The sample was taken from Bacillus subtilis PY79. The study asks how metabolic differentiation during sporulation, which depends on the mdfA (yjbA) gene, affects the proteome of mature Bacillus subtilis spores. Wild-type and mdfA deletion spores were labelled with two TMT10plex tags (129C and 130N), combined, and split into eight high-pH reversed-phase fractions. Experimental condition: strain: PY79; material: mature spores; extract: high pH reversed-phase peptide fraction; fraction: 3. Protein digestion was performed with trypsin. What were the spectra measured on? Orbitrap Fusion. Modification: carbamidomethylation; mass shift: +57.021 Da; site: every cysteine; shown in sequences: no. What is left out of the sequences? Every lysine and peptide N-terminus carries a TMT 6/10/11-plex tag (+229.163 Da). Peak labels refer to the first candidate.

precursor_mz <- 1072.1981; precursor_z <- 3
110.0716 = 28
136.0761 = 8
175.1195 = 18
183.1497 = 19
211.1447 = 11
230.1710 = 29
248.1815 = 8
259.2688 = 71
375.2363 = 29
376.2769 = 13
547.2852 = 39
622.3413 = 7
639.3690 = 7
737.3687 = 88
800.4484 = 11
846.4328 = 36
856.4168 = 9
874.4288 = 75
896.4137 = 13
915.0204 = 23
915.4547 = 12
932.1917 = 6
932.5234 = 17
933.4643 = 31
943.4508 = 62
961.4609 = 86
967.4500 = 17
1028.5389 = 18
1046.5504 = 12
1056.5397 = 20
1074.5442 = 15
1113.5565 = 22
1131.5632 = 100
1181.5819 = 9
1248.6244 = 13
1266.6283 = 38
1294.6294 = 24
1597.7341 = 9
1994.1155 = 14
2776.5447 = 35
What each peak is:
175.1195 → y1 +R
375.2363 → y3 +SL
547.2852 → y5 +GD
896.4137 → y8 +SFN(deam)
967.4500 → y9 +A
1181.5819 → y11 +TL
1597.7341 → y15
622.3413 → b4
737.3687 → b5 +N(deam)
874.4288 → b6 +H
961.4609 → b7 +S
1074.5442 → b8 +L
1131.5632 → b9 +G
1294.6294 → b10 +Y
856.4168 → b6-H2O
943.4508 → b7-H2O
1056.5397 → b8-H2O
1113.5565 → b9-H2O
846.4328 → a6
933.4643 → a7
1046.5504 → a8
1266.6283 → a10
183.1497 → int. PI-CO
211.1447 → int. PI
110.0716 → Imm-H
136.0761 → Imm-Y
230.1710 → whole tag
First choice: ATYGN(deam)HSLGYPILGTEETLASFN(deam)GDSLR
P(correct): 0.99
Modified residues: deamidation on N5 and deamidation on N23
Calculated monoisotopic mass: 3213.5669 Da
Precursor mass error: +1.7 ppm
Bonds covered: 14 of 27
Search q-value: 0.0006
Taxon: Bacillus subtilis
Order taken from the database: A1-G4, P11-L13, G14-E17, T18-L19, S21-N23, G24-D25, S26-L27